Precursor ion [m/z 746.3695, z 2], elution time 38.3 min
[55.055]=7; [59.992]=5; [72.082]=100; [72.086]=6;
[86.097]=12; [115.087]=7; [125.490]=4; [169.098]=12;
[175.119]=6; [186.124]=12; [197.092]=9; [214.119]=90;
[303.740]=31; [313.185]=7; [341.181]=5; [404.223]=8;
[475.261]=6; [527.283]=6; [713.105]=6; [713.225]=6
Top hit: VNVNGGGFSGQAGATR
ID confidence: 0.85
Close rivals: -
PTMs: none
Molecular formula: C61H98N22O22
Theoretical neutral mass: 1490.7226 Da
Precursor error: +1.2 ppm
Share of listed intensity explained: 69%
Backbone bonds with an ion: 5 of 15
Protein: Small ribosomal subunit protein uS9 (rpsI, A0A3F3HGJ4)
Position in protein: 66-81
Species: Fructobacillus tropaeoli
Observed mass: 1490.724 Da
Peptide ends: one end was not made by the enzyme
Assigned peaks: 72.08 = imm. V; 214.12 = b2; 186.12 = a2; 197.09 = b2-NH3; 404.22 = y4; 313.19 = b3; 475.26 = y5; 175.12 = y1

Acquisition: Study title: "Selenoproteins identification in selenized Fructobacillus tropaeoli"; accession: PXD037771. Taxonomy: Fructobacillus tropaeoli. Recorded for this sample: strain: CRL 2034; material: cell-free extract; medium: MRSf; time: 24 h growth; extract: size-exclusion chromatography selenium peak fraction, trypsin digest. For digestion, trypsin was used. MS instrument: Q Exactive HF | fragmentation: HCD.